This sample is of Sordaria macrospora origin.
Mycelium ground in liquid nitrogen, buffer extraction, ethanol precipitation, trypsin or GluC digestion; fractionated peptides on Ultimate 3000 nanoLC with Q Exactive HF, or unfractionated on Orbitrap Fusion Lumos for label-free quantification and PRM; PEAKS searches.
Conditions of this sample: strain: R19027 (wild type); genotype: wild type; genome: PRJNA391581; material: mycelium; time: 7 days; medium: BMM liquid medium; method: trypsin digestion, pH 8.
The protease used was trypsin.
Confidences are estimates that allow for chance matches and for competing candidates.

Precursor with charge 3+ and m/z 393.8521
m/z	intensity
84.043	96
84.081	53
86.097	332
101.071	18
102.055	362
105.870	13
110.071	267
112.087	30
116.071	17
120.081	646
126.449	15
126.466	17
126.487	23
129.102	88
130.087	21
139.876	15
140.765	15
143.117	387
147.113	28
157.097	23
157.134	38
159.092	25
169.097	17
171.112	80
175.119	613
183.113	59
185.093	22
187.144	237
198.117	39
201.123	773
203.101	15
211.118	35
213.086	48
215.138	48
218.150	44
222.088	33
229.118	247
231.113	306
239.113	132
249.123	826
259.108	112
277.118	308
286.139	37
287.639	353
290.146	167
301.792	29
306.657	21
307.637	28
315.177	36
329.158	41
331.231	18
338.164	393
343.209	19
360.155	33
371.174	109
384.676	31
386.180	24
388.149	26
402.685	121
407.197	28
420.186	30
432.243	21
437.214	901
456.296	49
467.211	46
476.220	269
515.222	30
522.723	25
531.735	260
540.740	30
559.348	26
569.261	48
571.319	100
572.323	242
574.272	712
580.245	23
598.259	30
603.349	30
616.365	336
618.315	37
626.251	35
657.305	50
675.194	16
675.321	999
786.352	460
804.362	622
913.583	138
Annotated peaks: y1 175.12 | y2 290.15 | y3 437.21 | y4 574.27 | y4 2+ 287.64 | y5 675.32 | y5 2+ 338.16 | y6 804.36 | y6 2+ 402.69 | y7 2+ 476.22 | y8 2+ 540.74 | b2 229.12 | y3-NH3 420.19 | y5-H2O 657.31 | y5-H2O 2+ 329.16 | y6-H2O 786.35 | y7-H2O 2+ 467.21 | y8-H2O 2+ 531.74 | a2 201.12 | internal TH-CO 211.12 | internal TH 239.11 | internal EF-CO 249.12 | internal EF-H2O 259.11 | internal EF 277.12 | internal THF 386.18 | internal FETH 515.22 | immonium E-H2O 84.04 | immonium E 102.06 | immonium H 110.07 | immonium R-NH3 112.09 | immonium F 120.08
Possible identities:
1. VEFETHFDR (0.99)
Modified residues: none; Chemical formula: C53H74N14O17; Error: -1.0 ppm; Intensity explained: 73%; Measured neutral mass: 1178.534 Da